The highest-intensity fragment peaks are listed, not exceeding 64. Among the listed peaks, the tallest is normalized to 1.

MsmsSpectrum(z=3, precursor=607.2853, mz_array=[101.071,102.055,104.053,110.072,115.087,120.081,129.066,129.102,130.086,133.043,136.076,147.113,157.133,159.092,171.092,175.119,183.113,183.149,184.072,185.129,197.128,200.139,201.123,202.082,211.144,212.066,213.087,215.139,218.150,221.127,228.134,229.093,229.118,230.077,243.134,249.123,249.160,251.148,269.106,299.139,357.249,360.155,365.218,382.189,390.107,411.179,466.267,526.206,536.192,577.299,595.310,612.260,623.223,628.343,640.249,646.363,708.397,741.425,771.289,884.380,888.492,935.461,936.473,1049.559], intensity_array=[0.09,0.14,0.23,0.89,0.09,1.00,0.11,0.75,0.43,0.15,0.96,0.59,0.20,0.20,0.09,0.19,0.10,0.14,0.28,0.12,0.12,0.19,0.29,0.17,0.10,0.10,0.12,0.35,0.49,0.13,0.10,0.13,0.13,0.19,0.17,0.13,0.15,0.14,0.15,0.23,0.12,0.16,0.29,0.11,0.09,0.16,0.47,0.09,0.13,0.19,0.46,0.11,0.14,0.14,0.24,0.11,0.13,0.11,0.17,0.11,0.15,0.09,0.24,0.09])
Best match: NDC(cam)LHMINNLETFAK (prob. 99%)
Precursor error: -2.9 ppm | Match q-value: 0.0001 | Organism: Neurospora crassa | Measured neutral mass: 1818.834 Da
Ion assignments:
y1 147.113
y2 218.150
y3 365.218
y3(2+) 183.113
y4 466.267
y5 595.310
y6 708.397
y8 936.473
y9 1049.559
b2 230.077
b3 390.107
b5 640.249
b6 771.289
b7 884.380
y1-H2O 129.102
y1-NH3 130.086
y2-H2O 200.139
y2-NH3 201.123
y5-H2O 577.299
b2-H2O 212.066
b5-NH3 623.223
a2 202.082
a5 612.260
internal LE-CO 215.139
internal TF-CO 221.127
internal IN 228.134
internal NN 229.093
internal LE 243.134
internal TF 249.123
internal LH 251.148
internal HM 269.106
internal LHM 382.189
internal C(cam)LH 411.179
internal DC(cam)LH 526.206
immonium E 102.055
immonium M 104.053
immonium H 110.072
immonium F 120.081
immonium C(cam) 133.043

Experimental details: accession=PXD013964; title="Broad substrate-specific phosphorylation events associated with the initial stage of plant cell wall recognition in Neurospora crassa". The sample was taken from Neurospora crassa. Cleavage enzyme: trypsin. The instrument in this experiment was Q Exactive.